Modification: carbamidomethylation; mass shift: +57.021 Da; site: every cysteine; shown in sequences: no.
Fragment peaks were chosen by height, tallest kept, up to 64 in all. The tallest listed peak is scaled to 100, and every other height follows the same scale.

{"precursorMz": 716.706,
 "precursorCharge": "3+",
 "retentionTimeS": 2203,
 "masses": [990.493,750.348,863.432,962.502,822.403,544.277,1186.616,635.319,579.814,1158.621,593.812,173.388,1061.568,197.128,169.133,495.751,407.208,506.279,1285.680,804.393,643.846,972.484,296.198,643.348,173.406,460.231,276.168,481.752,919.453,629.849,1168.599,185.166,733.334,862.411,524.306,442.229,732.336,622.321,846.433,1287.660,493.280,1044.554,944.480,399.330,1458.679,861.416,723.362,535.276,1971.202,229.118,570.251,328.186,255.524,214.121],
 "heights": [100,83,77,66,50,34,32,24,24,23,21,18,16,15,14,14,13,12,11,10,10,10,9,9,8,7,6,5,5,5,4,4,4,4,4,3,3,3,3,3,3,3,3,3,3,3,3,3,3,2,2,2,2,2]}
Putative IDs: {"ELIHEEAPAPVVLDEVMTR": "99%"}
PTMs: none | Chemical formula: C94H154N24O31S | Explained intensity: 91% | Cleavages seen: 13 of 18 | Protein match: ATP-dependent DNA helicase UvrD1 (pcrA, A0A0D8FX22) | Residues: 474-492 | Neutral mass: 2147.096 Da
Annotated peaks:
- internal-PV-CO, 169.13
- internal-PV, 197.13
- internal-LD, 229.12
- y2, 276.17
- internal-PVV, 296.20
- internal-VLD, 328.19
- y3, 407.21
- b8(2+), 460.23
- y8(2+), 481.75
- b4, 493.28
- b9(2+), 495.75
- y4, 506.28
- internal-PVVLD, 524.31
- b10-H2O(2+), 535.28
- b10(2+), 544.28
- y10(2+), 579.81
- b11(2+), 593.81
- b5, 622.32
- y5, 635.32
- b12(2+), 643.35
- b12(2+) M+1, 643.85
- y6-H2O, 732.34
- y6, 750.35
- b7-H2O, 804.39
- b7, 822.40
- y7, 863.43
- b8, 919.45
- y8, 962.50
- b9-H2O, 972.48
- b9, 990.49
- y9-NH3, 1044.55
- y9, 1061.57
- y10, 1158.62
- b11-H2O, 1168.60
- b11, 1186.62
- b12, 1285.68

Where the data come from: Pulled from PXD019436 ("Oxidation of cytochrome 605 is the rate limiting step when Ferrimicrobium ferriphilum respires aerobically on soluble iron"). The sample was prepared from Ferrimicrobium acidiphilum DSM 19497. Sample details: run type: fraction series; strain: DSM 19497; material: cells; fraction: basic reverse phase fraction 07. Digested with trypsin. Instrument: Orbitrap Fusion (fragmentation by HCD).